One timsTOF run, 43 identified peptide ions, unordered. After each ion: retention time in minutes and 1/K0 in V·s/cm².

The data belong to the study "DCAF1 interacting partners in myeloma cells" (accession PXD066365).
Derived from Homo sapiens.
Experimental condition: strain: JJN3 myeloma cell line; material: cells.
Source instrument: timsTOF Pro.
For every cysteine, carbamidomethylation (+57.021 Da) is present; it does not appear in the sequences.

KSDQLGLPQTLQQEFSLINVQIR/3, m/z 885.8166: 108.2 min, 1/K0 0.963
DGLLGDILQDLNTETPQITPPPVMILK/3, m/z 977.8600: 118.8 min, 1/K0 1.076
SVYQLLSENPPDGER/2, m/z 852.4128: 77.6 min, 1/K0 1.029
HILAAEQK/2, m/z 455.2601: 58.3 min, 1/K0 0.835
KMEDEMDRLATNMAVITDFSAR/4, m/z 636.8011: 99.3 min, 1/K0 0.889
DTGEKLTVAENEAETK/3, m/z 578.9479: 46.4 min, 1/K0 0.788
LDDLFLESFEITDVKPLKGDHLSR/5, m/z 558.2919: 98.7 min, 1/K0 0.880
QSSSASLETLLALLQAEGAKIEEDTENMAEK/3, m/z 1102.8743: 117.9 min, 1/K0 1.112
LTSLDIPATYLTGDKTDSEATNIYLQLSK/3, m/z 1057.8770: 103.8 min, 1/K0 1.080
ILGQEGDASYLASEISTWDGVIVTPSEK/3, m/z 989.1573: 110.1 min, 1/K0 1.173
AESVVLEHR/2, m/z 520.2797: 32.5 min, 1/K0 0.843
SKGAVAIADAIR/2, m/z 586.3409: 49.0 min, 1/K0 0.898
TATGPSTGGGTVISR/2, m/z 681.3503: 39.7 min, 1/K0 0.946
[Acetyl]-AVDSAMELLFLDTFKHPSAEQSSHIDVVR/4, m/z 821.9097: 109.0 min, 1/K0 1.039
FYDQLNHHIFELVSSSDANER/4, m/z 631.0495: 88.6 min, 1/K0 0.909
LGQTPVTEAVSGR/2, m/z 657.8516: 52.4 min, 1/K0 0.933
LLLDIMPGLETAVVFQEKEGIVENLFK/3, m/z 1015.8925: 117.3 min, 1/K0 1.069
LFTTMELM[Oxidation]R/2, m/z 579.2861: 71.0 min, 1/K0 0.886
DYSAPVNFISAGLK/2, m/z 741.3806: 95.1 min, 1/K0 0.989
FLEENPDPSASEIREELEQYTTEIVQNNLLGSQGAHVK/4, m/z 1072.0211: 110.0 min, 1/K0 1.133
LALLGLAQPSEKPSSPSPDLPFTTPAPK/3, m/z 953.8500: 97.4 min, 1/K0 1.001
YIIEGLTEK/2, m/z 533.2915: 66.0 min, 1/K0 0.858
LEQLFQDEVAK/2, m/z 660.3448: 69.0 min, 1/K0 0.952
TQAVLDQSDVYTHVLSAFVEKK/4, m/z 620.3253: 96.5 min, 1/K0 0.867
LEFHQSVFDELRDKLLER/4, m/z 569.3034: 96.1 min, 1/K0 0.807
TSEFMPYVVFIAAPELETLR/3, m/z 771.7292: 115.7 min, 1/K0 1.052
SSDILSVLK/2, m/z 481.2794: 78.1 min, 1/K0 0.818
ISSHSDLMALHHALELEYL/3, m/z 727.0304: 94.0 min, 1/K0 0.895
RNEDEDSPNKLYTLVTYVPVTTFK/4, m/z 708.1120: 97.6 min, 1/K0 0.959
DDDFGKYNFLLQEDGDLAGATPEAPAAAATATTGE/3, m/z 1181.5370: 106.3 min, 1/K0 1.155
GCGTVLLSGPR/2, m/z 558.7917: 51.5 min, 1/K0 0.865
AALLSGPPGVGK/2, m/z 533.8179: 58.7 min, 1/K0 0.854
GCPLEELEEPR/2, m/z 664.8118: 68.3 min, 1/K0 0.941
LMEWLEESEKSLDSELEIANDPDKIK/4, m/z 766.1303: 106.5 min, 1/K0 1.005
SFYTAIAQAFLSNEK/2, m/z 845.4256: 108.6 min, 1/K0 1.075
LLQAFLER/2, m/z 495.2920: 74.5 min, 1/K0 0.829
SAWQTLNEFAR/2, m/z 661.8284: 83.1 min, 1/K0 0.929
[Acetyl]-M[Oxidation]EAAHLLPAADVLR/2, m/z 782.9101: 90.6 min, 1/K0 1.057
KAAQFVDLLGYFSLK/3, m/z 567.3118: 106.5 min, 1/K0 0.839
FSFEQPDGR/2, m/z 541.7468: 56.3 min, 1/K0 0.807
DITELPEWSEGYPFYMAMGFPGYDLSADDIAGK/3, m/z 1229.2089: 118.4 min, 1/K0 1.122
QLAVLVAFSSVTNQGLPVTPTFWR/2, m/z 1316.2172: 115.0 min, 1/K0 1.354
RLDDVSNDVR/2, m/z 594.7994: 37.7 min, 1/K0 0.902